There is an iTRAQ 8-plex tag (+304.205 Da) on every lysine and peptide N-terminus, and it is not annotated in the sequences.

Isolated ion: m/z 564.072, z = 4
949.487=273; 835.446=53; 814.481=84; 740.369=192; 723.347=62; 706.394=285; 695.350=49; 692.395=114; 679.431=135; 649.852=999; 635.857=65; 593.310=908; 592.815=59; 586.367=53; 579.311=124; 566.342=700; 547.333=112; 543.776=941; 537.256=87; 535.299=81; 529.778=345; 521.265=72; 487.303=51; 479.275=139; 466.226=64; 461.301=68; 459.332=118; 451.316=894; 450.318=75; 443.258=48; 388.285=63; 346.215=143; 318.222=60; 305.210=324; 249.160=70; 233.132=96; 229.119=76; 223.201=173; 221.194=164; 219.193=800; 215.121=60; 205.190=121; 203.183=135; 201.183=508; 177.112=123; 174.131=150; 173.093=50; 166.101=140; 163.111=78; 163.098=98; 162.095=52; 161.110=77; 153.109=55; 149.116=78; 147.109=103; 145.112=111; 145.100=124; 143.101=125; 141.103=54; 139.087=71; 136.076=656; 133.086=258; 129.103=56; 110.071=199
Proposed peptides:
1) TEVSNNHVLIYLDK 0.99
Modifications: only the fixed ones
Chemical formula: C87[13C]14H165N25[15N]2O30
Calculated monoisotopic mass: 2252.2626 Da
Matched intensity: 51%
Backbone bonds with an ion: 10 of 13
Protein's organism: Bos taurus
Assignments:
- immonium H, 110.071
- immonium Y, 136.076
- internal EV, 229.119
- intact tag, 305.210
- y1, 451.316
- b2, 535.299
- b7^2, 543.776
- y2, 566.342
- b8^2, 593.310
- b9^2, 649.852
- y3, 679.431
- b10^2, 706.394
- b5, 835.446
- b6, 949.487

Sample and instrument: The sample comes from Bos taurus. Experimental condition: material: serum; extract: abundant protein depletion (ProteoMiner), tryptic peptides. Proteins were subjected to digestion with trypsin. Fragmentation was carried out by HCD, with LTQ Orbitrap as the instrument.